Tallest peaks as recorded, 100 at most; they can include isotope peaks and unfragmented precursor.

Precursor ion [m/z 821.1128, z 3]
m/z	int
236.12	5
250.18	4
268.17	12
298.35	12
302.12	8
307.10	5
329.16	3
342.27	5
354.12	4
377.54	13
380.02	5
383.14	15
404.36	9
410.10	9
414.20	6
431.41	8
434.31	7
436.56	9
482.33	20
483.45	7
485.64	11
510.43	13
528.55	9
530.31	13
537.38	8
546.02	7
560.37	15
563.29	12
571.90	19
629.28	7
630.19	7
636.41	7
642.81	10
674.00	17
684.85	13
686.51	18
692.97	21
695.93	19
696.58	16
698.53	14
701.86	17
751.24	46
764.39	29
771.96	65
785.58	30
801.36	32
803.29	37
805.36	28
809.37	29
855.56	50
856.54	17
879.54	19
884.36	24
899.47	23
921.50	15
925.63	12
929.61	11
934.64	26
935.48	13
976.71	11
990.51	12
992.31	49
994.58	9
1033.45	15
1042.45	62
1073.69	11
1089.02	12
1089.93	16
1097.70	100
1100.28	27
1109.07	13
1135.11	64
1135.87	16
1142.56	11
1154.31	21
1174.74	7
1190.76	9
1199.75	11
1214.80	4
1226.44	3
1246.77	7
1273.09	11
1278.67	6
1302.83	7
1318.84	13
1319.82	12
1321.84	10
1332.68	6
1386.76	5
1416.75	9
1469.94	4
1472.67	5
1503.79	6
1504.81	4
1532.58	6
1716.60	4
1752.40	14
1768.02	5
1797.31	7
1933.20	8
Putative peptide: GK(+8)ADVDASLPEVEGGVK(+8)VPDVDIK(+8)
Confidence in the match: secure
Theoretical neutral mass: 2460.3174 Da
Share of listed intensity explained: 28%
Backbone bonds with an ion: 13 of 23
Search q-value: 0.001
Organism: Mus musculus
What each peak is: [(250.18, "y2-H2O"), (268.17, "y2"), (380.02, "b4"), (383.14, "y3"), (482.33, "y4"), (483.45, "y4 isotope"), (571.90, "y11^2+"), (636.41, "y12^2+"), (855.56, "y16^2+"), (884.36, "b18^2+"), (899.47, "y17^2+"), (925.63, "y18-H2O^2+"), (929.61, "y8"), (934.64, "y18^2+"), (990.51, "b20^2+"), (992.31, "y19^2+"), (1097.70, "b22^2+"), (1142.56, "y11"), (1154.31, "b23^2+"), (1190.76, "b12"), (1532.58, "b16"), (1768.02, "b18")]

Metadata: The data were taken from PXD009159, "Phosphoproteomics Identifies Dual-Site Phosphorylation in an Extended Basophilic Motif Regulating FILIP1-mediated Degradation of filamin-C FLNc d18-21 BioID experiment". Organism: Mus musculus. Experimental condition: strain: C2; material: myotubes; treatment: electrical pulse stimulation 4 h; time: differentiation day 4; extract: streptavidin pull-down of biotinylated proteins; mixed conditions: BirA* control, BirA*-FLNc d18-21 with biotin, BirA*-FLNc d18-21 without biotin. Digest: trypsin. Instrument of acquisition: LTQ Orbitrap Elite. Low-resolution MS/MS; allow 0.5 m/z on fragment masses.